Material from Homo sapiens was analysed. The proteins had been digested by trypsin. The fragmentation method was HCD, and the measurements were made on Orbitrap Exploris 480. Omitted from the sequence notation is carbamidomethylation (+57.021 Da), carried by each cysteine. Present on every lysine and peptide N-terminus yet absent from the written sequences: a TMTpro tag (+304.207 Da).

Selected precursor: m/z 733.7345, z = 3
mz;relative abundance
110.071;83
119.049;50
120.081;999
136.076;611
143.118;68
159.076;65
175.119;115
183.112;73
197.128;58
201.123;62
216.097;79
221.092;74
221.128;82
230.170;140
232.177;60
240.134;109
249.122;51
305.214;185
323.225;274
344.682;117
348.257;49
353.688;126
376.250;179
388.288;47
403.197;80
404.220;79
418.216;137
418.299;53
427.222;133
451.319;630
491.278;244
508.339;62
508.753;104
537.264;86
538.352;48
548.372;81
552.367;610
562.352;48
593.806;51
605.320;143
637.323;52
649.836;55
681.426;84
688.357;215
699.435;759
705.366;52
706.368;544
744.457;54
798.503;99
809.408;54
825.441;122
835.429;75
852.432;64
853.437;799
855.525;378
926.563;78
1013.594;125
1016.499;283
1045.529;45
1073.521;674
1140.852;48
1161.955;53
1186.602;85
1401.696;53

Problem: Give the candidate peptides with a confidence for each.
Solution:
#1 AN(+0.98)NTFYGLSAGVFTK [0.98]

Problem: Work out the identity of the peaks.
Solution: {"120.081": "immonium F", "853.437": "b5", "699.435": "y3", "1073.521": "b7", "451.319": "y1", "136.076": "immonium Y", "552.367": "y2", "706.368": "b4", "855.525": "y5", "1016.499": "b6", "491.278": "b2", "688.357": "b4-H2O", "305.214": "cleaved tag", "376.250": "b1", "605.320": "b3", "1013.594": "y7", "825.441": "a5", "798.503": "y4", "1186.602": "b8", "681.426": "y3-H2O", "221.128": "internal TF-CO", "216.097": "internal NT", "926.563": "y6", "835.429": "b5-H2O", "221.092": "internal YG", "183.112": "internal LS-H2O", "159.076": "internal SA", "201.123": "internal LS", "1401.696": "b11", "249.122": "internal TF", "348.257": "a1", "1045.529": "a7"}